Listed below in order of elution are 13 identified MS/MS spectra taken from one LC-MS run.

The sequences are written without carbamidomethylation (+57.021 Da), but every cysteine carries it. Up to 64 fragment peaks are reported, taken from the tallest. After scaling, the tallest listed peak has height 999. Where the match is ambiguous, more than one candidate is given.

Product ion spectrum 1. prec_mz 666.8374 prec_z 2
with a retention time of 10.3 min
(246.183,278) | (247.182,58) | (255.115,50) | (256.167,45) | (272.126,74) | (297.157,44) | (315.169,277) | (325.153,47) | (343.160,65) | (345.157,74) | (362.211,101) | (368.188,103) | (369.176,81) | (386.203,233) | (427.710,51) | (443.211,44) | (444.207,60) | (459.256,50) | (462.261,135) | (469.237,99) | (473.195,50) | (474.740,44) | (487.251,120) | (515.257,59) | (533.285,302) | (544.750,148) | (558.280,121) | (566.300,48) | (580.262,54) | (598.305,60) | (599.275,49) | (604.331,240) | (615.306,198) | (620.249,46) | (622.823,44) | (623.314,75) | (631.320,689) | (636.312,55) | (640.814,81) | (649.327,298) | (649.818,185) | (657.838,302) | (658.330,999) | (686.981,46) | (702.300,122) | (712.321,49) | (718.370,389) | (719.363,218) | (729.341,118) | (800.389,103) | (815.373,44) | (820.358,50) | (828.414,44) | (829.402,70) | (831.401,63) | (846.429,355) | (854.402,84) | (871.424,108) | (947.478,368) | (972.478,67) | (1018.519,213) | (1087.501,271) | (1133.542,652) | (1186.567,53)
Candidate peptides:
#1 AKDATQNAATDVK: confident
Fragment assignments: 246.183 (y(2)) | 297.157 (b(3)-H2O) | 315.169 (b(3)) | 368.188 (b(4)-H2O) | 369.176 (b(4)-NH3) | 386.203 (b(4)) | 427.710 (b(9)-NH3 2+) | 459.256 (a(5)) | 462.261 (y(4)) | 469.237 (b(5)-H2O) | 487.251 (b(5)) | 533.285 (y(5)) | 604.331 (y(6)) | 615.306 (b(6)) | 631.320 (y(12) 2+) | 657.838 (parent-H2O 2+) | 658.330 (parent-NH3 2+) | 712.321 (b(7)-NH3) | 718.370 (y(7)) | 729.341 (b(7)) | 800.389 (b(8)) | 828.414 (y(8)-H2O) | 829.402 (y(8)-NH3) | 846.429 (y(8)) | 854.402 (b(9)-NH3) | 871.424 (b(9)) | 947.478 (y(9)) | 972.478 (b(10)) | 1018.519 (y(10)) | 1087.501 (b(11)) | 1133.542 (y(11)) | 1186.567 (b(12))

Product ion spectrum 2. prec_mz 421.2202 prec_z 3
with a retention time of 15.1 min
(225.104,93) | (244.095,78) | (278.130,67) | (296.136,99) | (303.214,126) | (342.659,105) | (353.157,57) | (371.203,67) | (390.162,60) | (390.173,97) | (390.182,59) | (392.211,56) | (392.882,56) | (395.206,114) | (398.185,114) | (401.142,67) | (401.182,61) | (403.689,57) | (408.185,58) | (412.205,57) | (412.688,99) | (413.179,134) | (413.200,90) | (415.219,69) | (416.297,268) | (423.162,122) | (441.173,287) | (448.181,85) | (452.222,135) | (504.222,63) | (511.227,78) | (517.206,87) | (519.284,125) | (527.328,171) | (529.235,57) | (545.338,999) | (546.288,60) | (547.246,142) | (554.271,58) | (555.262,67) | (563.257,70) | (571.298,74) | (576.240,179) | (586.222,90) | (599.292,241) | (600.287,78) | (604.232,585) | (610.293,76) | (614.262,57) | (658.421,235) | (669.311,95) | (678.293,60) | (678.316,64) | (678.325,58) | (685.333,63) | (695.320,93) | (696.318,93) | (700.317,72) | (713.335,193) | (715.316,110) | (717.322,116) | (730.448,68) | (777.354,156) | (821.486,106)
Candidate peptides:
#1 SHSEYIELKR: confident
Fragment assignments: 303.214 (y(2)) | 392.211 (y(9) 3+) | 413.179 (a(4)) | 415.219 (parent-H2O 3+) | 416.297 (y(3)) | 423.162 (b(4)-H2O) | 441.173 (b(4)) | 517.206 (int(HSEY)) | 519.284 (y(8) 2+) | 527.328 (y(4)-H2O) | 545.338 (y(4)) | 576.240 (a(5)) | 586.222 (b(5)-H2O) | 604.232 (b(5)) | 658.421 (y(5)) | 717.322 (b(6)) | 821.486 (y(6))

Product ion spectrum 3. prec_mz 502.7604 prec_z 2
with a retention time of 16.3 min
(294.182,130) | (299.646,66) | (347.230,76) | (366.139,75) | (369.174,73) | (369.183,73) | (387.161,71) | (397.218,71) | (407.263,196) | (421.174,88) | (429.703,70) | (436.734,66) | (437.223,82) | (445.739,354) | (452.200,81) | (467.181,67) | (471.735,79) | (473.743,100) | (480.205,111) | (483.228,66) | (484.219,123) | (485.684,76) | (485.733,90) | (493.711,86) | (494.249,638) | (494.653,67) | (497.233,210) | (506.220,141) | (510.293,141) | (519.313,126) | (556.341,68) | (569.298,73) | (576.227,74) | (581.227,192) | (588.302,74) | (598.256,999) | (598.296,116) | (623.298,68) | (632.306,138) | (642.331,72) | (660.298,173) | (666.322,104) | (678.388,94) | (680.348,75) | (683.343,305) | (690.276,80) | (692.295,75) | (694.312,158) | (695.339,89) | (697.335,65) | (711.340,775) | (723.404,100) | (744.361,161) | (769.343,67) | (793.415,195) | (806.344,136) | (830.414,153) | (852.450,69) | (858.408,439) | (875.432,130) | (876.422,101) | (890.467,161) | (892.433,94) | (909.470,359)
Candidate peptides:
#1 NPDRDIFK: confident
Fragment assignments: 294.182 (y(2)) | 369.183 (int(PDR)) | 387.161 (int(DRD)) | 397.218 (y(6) 2+) | 407.263 (y(3)) | 429.703 (b(7) 2+) | 436.734 (y(7)-H2O 2+) | 437.223 (y(7)-NH3 2+) | 445.739 (y(7) 2+) | 483.228 (b(4)) | 494.249 (parent-NH3 2+) | 581.227 (b(5)-NH3) | 598.256 (b(5)) | 678.388 (y(5)) | 683.343 (a(6)) | 694.312 (b(6)-NH3) | 711.340 (b(6)) | 744.361 (int(PDRDIF)) | 793.415 (y(6)) | 830.414 (a(7)) | 858.408 (b(7)) | 890.467 (y(7))

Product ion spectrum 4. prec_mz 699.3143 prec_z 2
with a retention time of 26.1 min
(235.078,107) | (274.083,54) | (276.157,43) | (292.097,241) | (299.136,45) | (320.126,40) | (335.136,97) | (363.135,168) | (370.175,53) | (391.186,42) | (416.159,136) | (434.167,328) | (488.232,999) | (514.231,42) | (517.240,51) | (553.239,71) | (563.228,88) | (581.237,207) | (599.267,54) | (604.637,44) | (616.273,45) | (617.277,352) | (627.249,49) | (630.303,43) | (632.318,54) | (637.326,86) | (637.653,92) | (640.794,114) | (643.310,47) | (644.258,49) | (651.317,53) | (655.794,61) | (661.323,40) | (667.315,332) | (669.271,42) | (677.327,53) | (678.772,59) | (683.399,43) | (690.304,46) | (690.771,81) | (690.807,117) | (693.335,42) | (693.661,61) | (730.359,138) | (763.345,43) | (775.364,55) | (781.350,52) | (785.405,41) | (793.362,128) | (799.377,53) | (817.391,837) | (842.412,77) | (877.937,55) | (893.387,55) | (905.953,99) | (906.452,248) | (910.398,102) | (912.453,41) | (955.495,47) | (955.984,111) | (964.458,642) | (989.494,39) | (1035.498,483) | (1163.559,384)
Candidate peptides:
#1 SM(ox)GAAFSLEPDEK: confident
Fragment assignments: 235.078 (b(2)) | 274.083 (b(3)-H2O) | 276.157 (y(2)) | 292.097 (b(3)) | 299.136 (b(4)-CH4SO) | 335.136 (a(4)) | 363.135 (b(4)) | 370.175 (b(5)-CH4SO) | 391.186 (y(3)) | 416.159 (b(5)-H2O) | 434.167 (b(5)) | 488.232 (y(4)) | 517.240 (b(6)-CH4SO) | 553.239 (a(6)) | 563.228 (b(6)-H2O) | 581.237 (b(6)) | 599.267 (y(5)-H2O) | 617.277 (y(5)) | 655.794 (y(12) 2+) | 667.315 (parent-CH4SO 2+) | 690.304 (parent-H2O 2+) | 690.807 (parent-NH3 2+) | 730.359 (y(6)) | 763.345 (b(8)-H2O) | 781.350 (b(8)) | 799.377 (y(7)-H2O) | 817.391 (y(7)) | 910.398 (b(9)) | 964.458 (y(8)) | 1035.498 (y(9)) | 1163.559 (y(11))

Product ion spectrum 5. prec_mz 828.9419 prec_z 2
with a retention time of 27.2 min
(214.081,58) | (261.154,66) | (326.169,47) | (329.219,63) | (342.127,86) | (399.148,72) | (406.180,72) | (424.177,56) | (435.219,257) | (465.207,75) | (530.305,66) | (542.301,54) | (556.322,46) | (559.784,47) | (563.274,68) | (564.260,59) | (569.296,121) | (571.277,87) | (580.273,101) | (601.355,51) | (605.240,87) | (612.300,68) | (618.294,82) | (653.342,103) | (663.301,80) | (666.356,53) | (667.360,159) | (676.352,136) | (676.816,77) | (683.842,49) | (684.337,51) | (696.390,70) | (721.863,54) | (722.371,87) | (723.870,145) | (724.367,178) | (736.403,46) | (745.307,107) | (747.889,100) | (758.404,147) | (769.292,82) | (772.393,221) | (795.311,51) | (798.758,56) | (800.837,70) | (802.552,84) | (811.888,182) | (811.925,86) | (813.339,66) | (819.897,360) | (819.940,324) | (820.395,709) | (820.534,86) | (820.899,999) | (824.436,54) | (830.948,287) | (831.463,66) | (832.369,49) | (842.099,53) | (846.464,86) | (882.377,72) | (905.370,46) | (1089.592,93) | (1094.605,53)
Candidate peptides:
#1 LPDELKDGLIQSSNK: confident
Fragment assignments: 261.154 (y(2)) | 326.169 (b(3)) | 342.127 (int(PDE)) | 435.219 (y(4)) | 563.274 (y(5)) | 666.356 (y(12) 2+) | 676.352 (y(6)) | 696.390 (b(6)) | 723.870 (y(13) 2+) | 724.367 (y(13) 2+ isotope) | 772.393 (y(14) 2+) | 819.940 (parent-H2O 2+) | 846.464 (y(8)) | 1089.592 (y(10)) | 1094.605 (b(10))

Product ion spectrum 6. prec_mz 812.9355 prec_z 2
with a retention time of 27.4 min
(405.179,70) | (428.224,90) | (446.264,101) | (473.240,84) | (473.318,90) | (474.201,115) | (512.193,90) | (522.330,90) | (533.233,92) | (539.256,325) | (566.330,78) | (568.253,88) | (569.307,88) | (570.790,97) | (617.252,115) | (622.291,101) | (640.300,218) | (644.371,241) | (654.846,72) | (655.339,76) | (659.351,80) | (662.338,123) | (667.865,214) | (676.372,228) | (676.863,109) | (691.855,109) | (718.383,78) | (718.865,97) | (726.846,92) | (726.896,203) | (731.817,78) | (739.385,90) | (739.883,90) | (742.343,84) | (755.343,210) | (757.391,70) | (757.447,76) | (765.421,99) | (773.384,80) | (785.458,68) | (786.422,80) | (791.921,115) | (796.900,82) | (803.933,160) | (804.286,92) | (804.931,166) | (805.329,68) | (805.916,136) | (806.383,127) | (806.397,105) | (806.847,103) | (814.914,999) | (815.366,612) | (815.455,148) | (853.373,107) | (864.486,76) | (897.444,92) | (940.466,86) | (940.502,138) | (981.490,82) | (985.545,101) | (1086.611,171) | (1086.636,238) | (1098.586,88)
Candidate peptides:
#1 TATHQTDILPSLATR: confident
Fragment assignments: 539.256 (b(5)) | 622.291 (b(6)-H2O) | 640.300 (b(6)) | 644.371 (y(6)) | 667.865 (y(12)-NH3 2+) | 676.372 (y(12) 2+) | 718.383 (y(13)-NH3 2+) | 726.896 (y(13) 2+) | 755.343 (b(7)) | 757.447 (y(7)) | 803.933 (parent-H2O 2+) | 981.490 (b(9)) | 1086.611 (y(10))

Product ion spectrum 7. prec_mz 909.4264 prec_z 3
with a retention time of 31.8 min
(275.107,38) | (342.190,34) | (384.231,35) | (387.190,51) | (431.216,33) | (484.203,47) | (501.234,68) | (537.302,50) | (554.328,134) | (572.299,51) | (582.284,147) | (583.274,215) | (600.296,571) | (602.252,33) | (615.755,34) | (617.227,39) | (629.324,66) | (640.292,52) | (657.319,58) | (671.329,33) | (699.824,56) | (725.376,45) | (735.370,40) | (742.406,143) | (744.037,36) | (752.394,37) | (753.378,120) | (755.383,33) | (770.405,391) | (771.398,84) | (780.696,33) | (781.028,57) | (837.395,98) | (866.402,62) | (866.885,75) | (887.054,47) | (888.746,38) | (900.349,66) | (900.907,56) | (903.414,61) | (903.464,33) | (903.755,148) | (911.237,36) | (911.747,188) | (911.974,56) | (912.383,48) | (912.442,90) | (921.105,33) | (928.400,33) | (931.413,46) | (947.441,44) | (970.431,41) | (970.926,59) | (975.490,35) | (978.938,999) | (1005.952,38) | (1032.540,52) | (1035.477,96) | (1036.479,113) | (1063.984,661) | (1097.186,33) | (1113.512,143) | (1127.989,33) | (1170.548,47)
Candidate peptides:
#1 TDGLNVGLPEGQM(ox)GNSEVGHMNLGAGR: fairly confident
Fragment assignments: 342.190 (y(4)-H2O) | 387.190 (b(4)) | 484.203 (b(5)-NH3) | 501.234 (b(5)) | 572.299 (a(6)) | 582.284 (b(6)-H2O) | 583.274 (b(6)-NH3) | 600.296 (b(6)) | 629.324 (a(7)) | 640.292 (b(7)-NH3) | 657.319 (b(7)) | 671.329 (y(13) 2+) | 699.824 (y(14) 2+) | 742.406 (a(8)) | 752.394 (b(8)-H2O) | 753.378 (b(8)-NH3) | 770.405 (b(8)) | 837.395 (y(25) 3+) | 903.414 (parent-H2O 3+) | 903.755 (parent-NH3 3+) | 912.442 (y(9)) | 970.431 (y(19)-NH3 2+) | 970.926 (y(19)-NH3 2+ isotope) | 978.938 (y(19) 2+) | 1035.477 (y(20) 2+) | 1036.479 (b(11)-NH3) | 1063.984 (y(21) 2+) | 1113.512 (y(22) 2+) | 1170.548 (y(23) 2+)

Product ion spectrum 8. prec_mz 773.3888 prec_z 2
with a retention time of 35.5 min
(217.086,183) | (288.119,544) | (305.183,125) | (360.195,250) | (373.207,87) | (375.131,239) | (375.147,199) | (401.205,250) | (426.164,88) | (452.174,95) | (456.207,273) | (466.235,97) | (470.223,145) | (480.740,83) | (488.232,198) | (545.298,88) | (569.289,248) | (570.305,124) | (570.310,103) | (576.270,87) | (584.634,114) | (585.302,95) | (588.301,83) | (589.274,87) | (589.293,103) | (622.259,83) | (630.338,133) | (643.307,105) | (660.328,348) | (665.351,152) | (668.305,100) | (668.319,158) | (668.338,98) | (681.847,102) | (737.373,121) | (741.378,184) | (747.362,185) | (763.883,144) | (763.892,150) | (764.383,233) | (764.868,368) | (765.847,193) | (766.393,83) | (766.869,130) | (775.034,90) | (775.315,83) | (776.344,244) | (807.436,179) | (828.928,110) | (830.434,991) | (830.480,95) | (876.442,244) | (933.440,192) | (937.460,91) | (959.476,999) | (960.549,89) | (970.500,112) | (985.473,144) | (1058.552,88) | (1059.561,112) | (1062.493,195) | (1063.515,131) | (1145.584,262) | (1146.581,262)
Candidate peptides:
#1 M(ox)VIDTYFNQIASK: fairly confident
Fragment assignments: 305.183 (y(3)) | 360.195 (b(3)) | 576.270 (b(5)) | 764.383 (parent-H2O 2+) | 764.868 (parent-NH3 2+) | 807.436 (y(7)) | 970.500 (y(8))

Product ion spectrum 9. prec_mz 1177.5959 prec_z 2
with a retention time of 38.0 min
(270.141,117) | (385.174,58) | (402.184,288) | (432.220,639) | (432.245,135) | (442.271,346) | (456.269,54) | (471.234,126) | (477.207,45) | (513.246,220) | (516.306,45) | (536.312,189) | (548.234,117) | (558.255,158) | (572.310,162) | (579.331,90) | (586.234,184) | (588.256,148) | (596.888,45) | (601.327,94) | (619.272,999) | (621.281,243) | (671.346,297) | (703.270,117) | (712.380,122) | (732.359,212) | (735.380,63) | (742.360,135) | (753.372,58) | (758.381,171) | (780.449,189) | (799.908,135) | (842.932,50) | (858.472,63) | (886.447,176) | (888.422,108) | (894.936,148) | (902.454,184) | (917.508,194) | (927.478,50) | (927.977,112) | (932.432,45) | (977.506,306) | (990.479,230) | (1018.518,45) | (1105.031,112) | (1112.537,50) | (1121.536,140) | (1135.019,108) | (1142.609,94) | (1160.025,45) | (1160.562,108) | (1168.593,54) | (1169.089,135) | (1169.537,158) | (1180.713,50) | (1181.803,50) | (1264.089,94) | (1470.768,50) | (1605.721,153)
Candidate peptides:
#1 SQWVGISGAPETQSFSIHGPLR: fairly confident
Fragment assignments: 402.184 (b(3)) | 442.271 (y(4)) | 579.331 (y(5)) | 671.346 (b(6)) | 758.381 (b(7)) | 886.447 (b(9)) | 927.478 (y(18) 2+) | 1112.537 (b(11)) | 1168.593 (parent-H2O 2+) | 1169.089 (parent-NH3 2+)

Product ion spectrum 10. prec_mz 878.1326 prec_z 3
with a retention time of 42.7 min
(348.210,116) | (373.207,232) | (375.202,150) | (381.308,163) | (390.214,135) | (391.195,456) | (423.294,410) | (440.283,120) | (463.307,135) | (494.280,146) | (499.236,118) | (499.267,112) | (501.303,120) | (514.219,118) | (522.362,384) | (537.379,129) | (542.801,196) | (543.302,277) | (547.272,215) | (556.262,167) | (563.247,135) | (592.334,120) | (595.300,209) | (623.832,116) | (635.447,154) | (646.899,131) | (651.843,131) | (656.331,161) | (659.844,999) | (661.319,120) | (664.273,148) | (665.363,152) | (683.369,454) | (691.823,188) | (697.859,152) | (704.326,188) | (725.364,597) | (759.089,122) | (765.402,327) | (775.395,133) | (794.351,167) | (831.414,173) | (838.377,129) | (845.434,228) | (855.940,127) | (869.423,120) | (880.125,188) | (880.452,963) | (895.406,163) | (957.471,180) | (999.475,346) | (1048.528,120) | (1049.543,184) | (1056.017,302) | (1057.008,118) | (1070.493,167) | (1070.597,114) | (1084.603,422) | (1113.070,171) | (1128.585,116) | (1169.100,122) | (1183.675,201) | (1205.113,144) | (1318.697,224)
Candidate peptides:
#1 VPVLLIGDYNVMPTELDVYKPEK: fairly confident
Fragment assignments: 373.207 (y(3)) | 423.294 (int(PVLL)) | 501.303 (y(4)) | 522.362 (b(5)) | 556.262 (int(PTELD)) | 635.447 (b(6)) | 659.844 (y(11) 2+) | 725.364 (y(12) 2+) | 999.475 (y(17) 2+) | 1056.017 (y(18) 2+) | 1084.603 (b(10)) | 1169.100 (y(20) 2+) | 1183.675 (b(11)) | 1318.697 (y(11))

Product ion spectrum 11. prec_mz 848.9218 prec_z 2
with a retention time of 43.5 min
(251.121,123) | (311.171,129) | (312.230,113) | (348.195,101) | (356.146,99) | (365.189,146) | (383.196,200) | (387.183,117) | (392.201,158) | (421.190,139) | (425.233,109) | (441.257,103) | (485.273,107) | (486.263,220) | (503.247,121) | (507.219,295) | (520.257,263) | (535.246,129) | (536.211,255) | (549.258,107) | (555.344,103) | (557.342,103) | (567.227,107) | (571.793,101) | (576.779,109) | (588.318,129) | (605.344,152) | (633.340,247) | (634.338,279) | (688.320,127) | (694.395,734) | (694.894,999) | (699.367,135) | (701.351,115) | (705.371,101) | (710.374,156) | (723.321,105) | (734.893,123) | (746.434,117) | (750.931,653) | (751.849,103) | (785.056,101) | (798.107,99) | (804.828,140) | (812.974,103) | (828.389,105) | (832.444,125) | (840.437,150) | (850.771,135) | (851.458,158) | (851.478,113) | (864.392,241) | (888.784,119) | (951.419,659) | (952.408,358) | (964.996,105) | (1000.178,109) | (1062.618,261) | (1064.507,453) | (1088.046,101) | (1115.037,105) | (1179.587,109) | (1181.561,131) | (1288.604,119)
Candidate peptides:
#1 FMLQLISSQLDMDR: confident
Fragment assignments: 251.121 (a(2)) | 392.201 (b(3)) | 421.190 (y(3)) | 520.257 (b(4)) | 536.211 (y(4)) | 605.344 (a(5)) | 633.340 (b(5)) | 701.351 (y(12)-NH3 2+) | 746.434 (b(6)) | 864.392 (y(7)) | 951.419 (y(8)) | 1064.507 (y(9)) | 1288.604 (y(11)-NH3)

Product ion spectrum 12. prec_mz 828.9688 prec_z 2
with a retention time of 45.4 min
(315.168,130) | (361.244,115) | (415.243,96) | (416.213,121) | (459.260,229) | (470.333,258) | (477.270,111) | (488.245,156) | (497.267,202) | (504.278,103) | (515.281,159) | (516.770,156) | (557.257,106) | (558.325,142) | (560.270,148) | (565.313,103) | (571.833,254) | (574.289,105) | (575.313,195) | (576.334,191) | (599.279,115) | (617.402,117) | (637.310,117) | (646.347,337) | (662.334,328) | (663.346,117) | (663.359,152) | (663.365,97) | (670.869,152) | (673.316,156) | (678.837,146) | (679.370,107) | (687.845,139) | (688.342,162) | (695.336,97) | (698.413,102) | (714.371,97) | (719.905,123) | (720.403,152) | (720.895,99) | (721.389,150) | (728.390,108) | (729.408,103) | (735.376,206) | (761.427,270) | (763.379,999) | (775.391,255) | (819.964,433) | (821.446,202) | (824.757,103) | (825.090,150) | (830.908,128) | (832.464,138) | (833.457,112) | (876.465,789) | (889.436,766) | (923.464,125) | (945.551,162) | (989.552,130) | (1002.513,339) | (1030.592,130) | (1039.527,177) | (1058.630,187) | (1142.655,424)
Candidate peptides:
#1 VTVNTPWELFPLIK: fairly confident
Fragment assignments: 470.333 (y(4)) | 497.267 (b(5)-H2O) | 515.281 (b(5)) | 571.833 (y(9) 2+) | 617.402 (y(5)) | 670.869 (y(11)-NH3 2+) | 679.370 (y(11) 2+) | 719.905 (y(12)-H2O 2+) | 720.403 (y(12)-NH3 2+) | 819.964 (parent-H2O 2+) | 1142.655 (y(9))
Likely interfering peptide: YIVTVSTGATGVADYLLTADDITK (3+), giving 361.244 (y(3)) | 477.270 (b(4)) | 576.334 (b(5)) | 662.334 (y(6)) | 663.365 (b(6)) | 763.379 (y(7)) | 876.465 (y(8)) | 989.552 (y(9))

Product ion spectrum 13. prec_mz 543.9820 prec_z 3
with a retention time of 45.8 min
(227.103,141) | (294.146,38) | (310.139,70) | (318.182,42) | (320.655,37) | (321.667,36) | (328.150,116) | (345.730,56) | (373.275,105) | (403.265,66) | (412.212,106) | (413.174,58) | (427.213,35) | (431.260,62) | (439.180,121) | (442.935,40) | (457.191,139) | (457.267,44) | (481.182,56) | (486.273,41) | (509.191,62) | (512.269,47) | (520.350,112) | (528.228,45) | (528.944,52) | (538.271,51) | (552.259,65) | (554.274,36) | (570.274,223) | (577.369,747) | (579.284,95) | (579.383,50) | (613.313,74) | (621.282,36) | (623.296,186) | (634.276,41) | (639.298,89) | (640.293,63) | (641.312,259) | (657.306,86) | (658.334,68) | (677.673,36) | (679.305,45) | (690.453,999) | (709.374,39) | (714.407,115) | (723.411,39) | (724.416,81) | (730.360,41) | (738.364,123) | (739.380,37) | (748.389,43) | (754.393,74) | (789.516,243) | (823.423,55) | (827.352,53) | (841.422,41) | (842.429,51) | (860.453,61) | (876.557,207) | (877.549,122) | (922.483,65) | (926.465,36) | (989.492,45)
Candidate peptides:
#1 IAPETEISVLGFILK: fairly confident
Fragment assignments: 227.103 (int(PE)) | 310.139 (int(PET-H2O)) | 318.182 (int(LGF)) | 328.150 (int(PET)) | 345.730 (y(6) 2+) | 373.275 (y(3)) | 431.260 (int(LGFI)) | 457.191 (int(PETE)) | 512.269 (b(5)) | 520.350 (y(4)) | 570.274 (int(PETEI)) | 577.369 (y(5)) | 613.313 (a(6)) | 623.296 (b(6)-H2O) | 641.312 (b(6)) | 657.306 (int(PETEIS)) | 690.453 (y(6)) | 714.407 (y(13)-H2O 2+) | 723.411 (y(13) 2+) | 754.393 (b(7)) | 789.516 (y(7)) | 823.423 (b(8)-H2O) | 841.422 (b(8)) | 876.557 (y(8)) | 922.483 (b(9)-H2O)

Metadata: Species sampled: Flavobacterium sp. F52. The protein sample was treated with trypsin for digestion. The experiment used Orbitrap Fusion as its mass spectrometer.